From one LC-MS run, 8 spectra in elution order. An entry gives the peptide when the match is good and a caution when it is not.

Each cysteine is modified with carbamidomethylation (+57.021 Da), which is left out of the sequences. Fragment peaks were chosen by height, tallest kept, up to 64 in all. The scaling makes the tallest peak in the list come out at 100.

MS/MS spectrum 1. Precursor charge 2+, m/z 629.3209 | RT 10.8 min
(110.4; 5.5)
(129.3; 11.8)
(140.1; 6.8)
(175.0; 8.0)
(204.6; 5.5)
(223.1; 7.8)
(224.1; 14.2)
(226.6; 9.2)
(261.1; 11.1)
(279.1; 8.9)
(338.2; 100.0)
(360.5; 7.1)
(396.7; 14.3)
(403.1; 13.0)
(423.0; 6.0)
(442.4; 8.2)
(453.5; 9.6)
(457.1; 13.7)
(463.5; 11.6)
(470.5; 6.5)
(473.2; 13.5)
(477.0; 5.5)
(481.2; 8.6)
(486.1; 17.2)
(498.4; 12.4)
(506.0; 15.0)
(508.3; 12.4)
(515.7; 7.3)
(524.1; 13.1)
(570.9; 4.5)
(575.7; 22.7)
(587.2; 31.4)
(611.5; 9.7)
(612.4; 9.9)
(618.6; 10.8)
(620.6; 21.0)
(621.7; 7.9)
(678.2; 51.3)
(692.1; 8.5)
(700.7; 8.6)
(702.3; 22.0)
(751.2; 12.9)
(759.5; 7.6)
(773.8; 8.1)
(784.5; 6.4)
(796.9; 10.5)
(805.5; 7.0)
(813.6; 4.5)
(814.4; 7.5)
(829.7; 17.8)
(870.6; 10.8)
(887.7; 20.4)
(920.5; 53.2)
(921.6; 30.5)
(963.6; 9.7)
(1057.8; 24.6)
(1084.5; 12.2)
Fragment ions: y1 at 175.0, y2 at 338.2, y3 at 453.5, b7 at 805.5, b8 at 920.5, y5-NH3 at 678.2, parent-H2O++ at 620.6, b8 isotope at 921.6
Shortlist:
1. PRTHAIEDYR (leaning, 80%)

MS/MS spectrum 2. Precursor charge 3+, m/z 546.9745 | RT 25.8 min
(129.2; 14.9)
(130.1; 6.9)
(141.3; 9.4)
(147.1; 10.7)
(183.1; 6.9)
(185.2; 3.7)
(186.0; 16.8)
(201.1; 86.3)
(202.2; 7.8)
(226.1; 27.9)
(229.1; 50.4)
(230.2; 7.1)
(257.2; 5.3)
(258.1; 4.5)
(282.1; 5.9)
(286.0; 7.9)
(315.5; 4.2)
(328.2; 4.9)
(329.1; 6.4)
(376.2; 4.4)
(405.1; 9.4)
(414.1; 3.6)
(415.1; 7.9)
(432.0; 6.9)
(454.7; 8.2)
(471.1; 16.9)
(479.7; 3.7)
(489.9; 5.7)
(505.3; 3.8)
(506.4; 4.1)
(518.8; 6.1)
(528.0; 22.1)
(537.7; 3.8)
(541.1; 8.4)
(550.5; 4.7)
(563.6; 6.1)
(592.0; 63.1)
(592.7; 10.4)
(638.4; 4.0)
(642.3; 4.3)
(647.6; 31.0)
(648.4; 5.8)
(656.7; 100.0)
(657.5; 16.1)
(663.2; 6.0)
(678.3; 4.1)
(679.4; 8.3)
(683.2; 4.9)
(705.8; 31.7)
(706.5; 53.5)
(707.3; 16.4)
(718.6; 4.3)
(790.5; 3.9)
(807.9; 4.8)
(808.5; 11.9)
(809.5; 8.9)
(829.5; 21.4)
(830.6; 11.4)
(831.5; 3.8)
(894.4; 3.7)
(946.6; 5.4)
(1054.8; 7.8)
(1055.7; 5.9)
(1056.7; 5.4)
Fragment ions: y1 at 147.1, y5 at 505.3, y8 at 829.5, y10 at 1054.8, y10++ at 528.0, y11++ at 563.6, y12++ at 592.0, y13++ at 656.7, y14++ at 705.8, b2 at 229.1, b3 at 328.2, b9++ at 454.7, y1-H2O at 129.2, y13-H2O++ at 647.6, a2 at 201.1, y14+++ or y9-NH3++ at 471.1, parent-H2O+++ at 541.1, y8 isotope at 830.6, y10 isotope at 1055.7
Shortlist:
1. DLVEGAPKPVKEGATK (confident, 99%)
Molecular formula: C72H123N19O24; Theoretical neutral mass: 1637.8988 Da; Bonds covered: 9 of 15; Order not shown by the fragments: D1-L2, P7-K8, V10-K11, E12-T15

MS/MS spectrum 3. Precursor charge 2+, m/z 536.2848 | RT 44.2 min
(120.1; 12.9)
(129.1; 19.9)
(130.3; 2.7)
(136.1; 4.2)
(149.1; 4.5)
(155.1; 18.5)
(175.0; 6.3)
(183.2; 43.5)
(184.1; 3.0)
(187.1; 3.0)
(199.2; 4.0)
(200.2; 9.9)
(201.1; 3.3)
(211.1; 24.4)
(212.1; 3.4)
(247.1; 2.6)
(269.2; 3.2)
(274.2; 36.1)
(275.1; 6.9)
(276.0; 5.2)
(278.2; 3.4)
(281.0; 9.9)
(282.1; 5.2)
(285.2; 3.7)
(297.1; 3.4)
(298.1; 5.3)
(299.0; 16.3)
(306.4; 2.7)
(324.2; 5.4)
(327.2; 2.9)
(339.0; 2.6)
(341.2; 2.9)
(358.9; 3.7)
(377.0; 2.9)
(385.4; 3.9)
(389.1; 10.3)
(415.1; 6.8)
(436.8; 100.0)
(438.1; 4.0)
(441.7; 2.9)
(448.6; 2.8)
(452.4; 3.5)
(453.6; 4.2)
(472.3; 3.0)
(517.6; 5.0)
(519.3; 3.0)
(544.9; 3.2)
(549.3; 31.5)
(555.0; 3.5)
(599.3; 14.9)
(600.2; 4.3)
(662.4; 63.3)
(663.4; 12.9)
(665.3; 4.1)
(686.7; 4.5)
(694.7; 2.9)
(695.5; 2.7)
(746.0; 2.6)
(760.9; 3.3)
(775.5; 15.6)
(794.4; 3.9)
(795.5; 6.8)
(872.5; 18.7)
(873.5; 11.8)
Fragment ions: y1 at 175.0, y2 at 274.2, y3 at 389.1, y4 at 549.3, y5 at 662.4, y6 at 775.5, y7 at 872.5, y7++ at 436.8, b2 at 129.1, b3 at 200.2, b4 at 297.1, b7-H2O at 665.3, a4 at 269.2, y5 isotope at 663.4, y7 isotope at 873.5
Shortlist:
1. AGAPILCDVR (confident, 99%)
Molecular formula: C45H78N14O14S; Theoretical neutral mass: 1070.5543 Da; Bonds covered: 8 of 9; Order not shown by the fragments: A1-G2

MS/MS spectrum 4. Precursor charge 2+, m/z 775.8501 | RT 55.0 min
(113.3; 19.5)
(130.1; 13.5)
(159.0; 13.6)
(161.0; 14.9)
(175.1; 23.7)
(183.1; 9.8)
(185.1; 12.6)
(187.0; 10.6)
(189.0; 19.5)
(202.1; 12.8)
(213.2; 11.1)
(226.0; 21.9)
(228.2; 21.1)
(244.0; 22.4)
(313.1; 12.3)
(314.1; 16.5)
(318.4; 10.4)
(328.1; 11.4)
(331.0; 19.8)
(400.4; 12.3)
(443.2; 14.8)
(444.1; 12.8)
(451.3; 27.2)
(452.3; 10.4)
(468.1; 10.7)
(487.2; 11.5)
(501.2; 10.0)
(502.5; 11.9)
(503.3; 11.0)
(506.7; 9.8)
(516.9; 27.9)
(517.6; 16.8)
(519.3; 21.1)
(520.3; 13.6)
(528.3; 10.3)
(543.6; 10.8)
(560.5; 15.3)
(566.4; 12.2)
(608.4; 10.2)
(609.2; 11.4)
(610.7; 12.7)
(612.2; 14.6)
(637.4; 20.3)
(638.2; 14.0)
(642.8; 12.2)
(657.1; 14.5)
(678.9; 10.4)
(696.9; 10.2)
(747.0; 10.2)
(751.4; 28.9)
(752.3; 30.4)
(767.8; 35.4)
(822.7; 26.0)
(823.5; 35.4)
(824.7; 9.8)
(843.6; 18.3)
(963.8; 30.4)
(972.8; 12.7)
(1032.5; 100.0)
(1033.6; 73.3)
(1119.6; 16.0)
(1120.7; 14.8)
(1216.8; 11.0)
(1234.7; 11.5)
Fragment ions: y1 at 175.1, y3 at 451.3, y4 at 566.4, y5 at 637.4, y6 at 751.4, y9 at 1032.5, y9++ at 516.9, y10 at 1119.6, y10++ at 560.5, b2 at 189.0, b3 at 318.4, b5 at 519.3, b5-H2O at 501.2, a2 at 161.0, parent-NH3++ at 767.8, y3 isotope at 452.3, y9 isotope at 1033.6
Shortlist:
1. GMENSPLANADFER (confident, 99%)
Molecular formula: C64H99N19O24S; Theoretical neutral mass: 1549.6831 Da; Bonds covered: 9 of 13; Order not shown by the fragments: G1-M2, P6-A8, F12-E13

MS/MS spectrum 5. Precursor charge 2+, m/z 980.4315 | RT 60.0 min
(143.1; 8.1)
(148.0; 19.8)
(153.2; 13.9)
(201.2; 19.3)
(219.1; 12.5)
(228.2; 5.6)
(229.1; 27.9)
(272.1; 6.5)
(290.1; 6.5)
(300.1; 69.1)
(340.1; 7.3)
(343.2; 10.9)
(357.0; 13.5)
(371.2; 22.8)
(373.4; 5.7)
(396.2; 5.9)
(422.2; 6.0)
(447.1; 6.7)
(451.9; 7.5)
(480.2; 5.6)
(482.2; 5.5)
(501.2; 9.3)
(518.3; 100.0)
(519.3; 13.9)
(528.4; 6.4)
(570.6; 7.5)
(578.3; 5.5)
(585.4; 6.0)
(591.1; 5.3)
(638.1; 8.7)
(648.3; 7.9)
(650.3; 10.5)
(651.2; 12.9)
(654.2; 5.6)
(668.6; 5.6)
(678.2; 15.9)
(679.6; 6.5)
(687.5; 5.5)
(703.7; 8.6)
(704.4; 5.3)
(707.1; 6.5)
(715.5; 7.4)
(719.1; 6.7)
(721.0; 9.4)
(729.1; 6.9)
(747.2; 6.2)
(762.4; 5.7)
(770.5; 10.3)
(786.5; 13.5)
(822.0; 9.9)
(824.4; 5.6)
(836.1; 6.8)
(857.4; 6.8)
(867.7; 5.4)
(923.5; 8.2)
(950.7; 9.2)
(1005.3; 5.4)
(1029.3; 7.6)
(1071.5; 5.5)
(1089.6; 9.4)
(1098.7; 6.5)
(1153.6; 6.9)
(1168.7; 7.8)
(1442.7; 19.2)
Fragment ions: y1 at 148.0, y2 at 219.1, y3 at 290.1, y5 at 518.3, y10 at 1071.5, y14++ at 721.0, b2 at 229.1, b3 at 357.0, b6 at 678.2, b13 at 1442.7, b14++ at 770.5, y3-H2O at 272.1, y5-NH3 at 501.2, b3-NH3 at 340.1, a6 at 650.3, a2 or y2-H2O at 201.2, y5 isotope at 519.3
Shortlist:
1. IDQYSANPHMDAVPMAAE (confident, 99%)
Molecular formula: C83H126N22O29S2; Theoretical neutral mass: 1958.8502 Da; Bonds covered: 10 of 17; Order not shown by the fragments: I1-D2, S5-A6, N7-P8, H9-V13

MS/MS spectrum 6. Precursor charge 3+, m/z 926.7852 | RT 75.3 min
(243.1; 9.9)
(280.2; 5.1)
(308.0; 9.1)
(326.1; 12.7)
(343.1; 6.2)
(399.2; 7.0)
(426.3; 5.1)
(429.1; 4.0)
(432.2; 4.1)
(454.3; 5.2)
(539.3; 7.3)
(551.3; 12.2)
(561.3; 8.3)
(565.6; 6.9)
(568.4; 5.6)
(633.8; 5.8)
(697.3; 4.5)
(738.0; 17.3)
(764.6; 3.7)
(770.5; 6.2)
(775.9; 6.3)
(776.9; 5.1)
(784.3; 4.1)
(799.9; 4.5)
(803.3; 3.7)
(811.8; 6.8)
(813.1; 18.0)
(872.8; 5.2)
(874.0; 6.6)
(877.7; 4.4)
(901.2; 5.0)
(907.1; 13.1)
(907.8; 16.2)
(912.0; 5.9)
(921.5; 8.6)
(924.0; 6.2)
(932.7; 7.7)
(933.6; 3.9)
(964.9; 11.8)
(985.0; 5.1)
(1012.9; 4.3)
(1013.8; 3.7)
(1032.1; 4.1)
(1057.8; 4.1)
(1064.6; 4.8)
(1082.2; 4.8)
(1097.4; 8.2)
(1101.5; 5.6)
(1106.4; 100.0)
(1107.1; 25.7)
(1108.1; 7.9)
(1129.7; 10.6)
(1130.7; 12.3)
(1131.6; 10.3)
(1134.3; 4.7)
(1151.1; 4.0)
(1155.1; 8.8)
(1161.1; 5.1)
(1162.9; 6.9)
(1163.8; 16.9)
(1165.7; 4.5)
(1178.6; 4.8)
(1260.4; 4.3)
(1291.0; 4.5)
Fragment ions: y4 at 432.2, y5 at 561.3, y11 at 1129.7, y12++ at 633.8, y17++ at 907.1, y18++ at 964.9, y19++ at 1057.8, y20++ at 1106.4, y20+++ at 738.0, b3 at 326.1, b4 at 454.3, b5 at 568.4, b15++ at 874.0, b3-H2O at 308.0, b5-NH3 at 551.3, y20-H2O++ or y20-NH3++ at 1097.4
Shortlist:
1. [Gln->pyro-Glu]-QTLQNPWDAFAEKHPVGSEVEGEVK (confident, 99%)
Molecular formula: C124H184N32O41; Theoretical neutral mass: 2777.3297 Da; Bonds covered: 11 of 24; Order not shown by the fragments: Q1-L3, A9-K13, V16-V20, G22-K25

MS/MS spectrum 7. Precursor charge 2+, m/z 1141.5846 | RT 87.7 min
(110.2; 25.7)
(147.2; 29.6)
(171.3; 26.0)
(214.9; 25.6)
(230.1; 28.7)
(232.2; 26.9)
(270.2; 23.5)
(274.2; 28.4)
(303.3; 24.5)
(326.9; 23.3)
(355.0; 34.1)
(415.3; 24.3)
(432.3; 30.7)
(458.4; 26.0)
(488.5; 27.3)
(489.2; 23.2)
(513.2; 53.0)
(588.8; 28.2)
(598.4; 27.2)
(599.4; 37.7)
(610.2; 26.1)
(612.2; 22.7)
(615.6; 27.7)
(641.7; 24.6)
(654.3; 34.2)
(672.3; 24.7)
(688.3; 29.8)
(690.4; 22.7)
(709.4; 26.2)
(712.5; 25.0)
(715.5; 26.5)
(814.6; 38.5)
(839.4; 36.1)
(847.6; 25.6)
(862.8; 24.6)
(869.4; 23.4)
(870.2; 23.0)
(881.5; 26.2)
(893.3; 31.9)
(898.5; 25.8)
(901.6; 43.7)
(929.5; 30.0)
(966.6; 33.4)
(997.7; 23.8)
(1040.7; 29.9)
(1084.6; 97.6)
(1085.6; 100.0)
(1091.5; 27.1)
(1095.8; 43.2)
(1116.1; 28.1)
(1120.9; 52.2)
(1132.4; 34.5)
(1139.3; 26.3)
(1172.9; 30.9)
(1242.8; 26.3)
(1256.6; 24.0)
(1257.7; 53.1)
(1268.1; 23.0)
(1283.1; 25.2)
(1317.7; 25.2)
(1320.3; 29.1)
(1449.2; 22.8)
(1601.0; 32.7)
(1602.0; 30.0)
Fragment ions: y2 at 232.2, y5 at 489.2, y10 at 1091.5, y12 at 1317.7, y15 at 1601.0, y6-H2O at 599.4, y19-H2O++ at 1040.7, a6 at 654.3, parent-H2O++ at 1132.4, H immonium at 110.2, y15 isotope at 1602.0
Shortlist:
1. ALCEAHGLLLIMDEVQTGVGR (fairly confident, 90%)
Molecular formula: C97H164N28O31S2; Theoretical neutral mass: 2281.1559 Da; Bonds covered: 5 of 20; Order not shown by the fragments: A1-H6, G7-L9, M12-Q16, T17-V19, G20-R21

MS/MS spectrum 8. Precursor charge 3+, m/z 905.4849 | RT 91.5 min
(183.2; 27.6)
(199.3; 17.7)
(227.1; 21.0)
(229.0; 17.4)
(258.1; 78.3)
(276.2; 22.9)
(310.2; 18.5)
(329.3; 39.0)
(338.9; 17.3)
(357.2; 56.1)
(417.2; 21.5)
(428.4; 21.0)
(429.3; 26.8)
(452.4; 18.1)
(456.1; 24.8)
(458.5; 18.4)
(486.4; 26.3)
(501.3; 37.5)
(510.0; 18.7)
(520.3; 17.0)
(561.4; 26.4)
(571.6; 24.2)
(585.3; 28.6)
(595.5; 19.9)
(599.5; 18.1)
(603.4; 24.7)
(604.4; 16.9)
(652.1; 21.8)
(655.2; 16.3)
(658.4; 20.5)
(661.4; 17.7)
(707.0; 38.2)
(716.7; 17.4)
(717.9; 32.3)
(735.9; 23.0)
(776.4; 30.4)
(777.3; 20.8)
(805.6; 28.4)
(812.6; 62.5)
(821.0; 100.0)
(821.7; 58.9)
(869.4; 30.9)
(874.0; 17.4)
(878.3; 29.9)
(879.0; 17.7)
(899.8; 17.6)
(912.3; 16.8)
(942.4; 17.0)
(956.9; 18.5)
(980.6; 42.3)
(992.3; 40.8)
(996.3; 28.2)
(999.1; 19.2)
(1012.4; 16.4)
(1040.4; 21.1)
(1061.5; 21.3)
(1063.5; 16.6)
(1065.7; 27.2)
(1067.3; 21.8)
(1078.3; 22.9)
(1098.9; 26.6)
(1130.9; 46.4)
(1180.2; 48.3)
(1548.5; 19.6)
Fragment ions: y2 at 276.2, y7 at 776.4, y10 at 1061.5, y11++ at 595.5, y12++ at 652.1, y15++ at 821.0, y18++ at 956.9, y19++ at 992.3, y20++ at 1065.7, b3 at 258.1, b4 at 357.2, b5 at 456.1, b6 at 585.3, b14++ at 707.0, y6-NH3 at 658.4, parent-H2O+++ at 899.8
Shortlist:
1. GAEVVEFATGIPQLLKGEVTENVGTR (fairly confident, 90%)
Molecular formula: C119H196N32O40; Theoretical neutral mass: 2713.4287 Da; Bonds covered: 12 of 25; Order not shown by the fragments: G1-E3, T9-I11, P12-L14, G17-V19, T20-G24, T25-R26

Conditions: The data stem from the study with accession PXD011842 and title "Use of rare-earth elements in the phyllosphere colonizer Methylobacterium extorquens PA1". Source species: Methylorubrum extorquens PA1. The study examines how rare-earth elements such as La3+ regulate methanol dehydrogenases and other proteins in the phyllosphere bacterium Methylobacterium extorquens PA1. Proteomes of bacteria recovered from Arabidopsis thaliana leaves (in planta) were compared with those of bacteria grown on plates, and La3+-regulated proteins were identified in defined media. Experimental condition: strain: PA1; material: bacterial cells. The peptides result from digestion with trypsin. Peptides were fragmented with HCD and the spectra were recorded on Orbitrap Fusion. Fragments were measured at unit resolution, so match them within 0.5 m/z.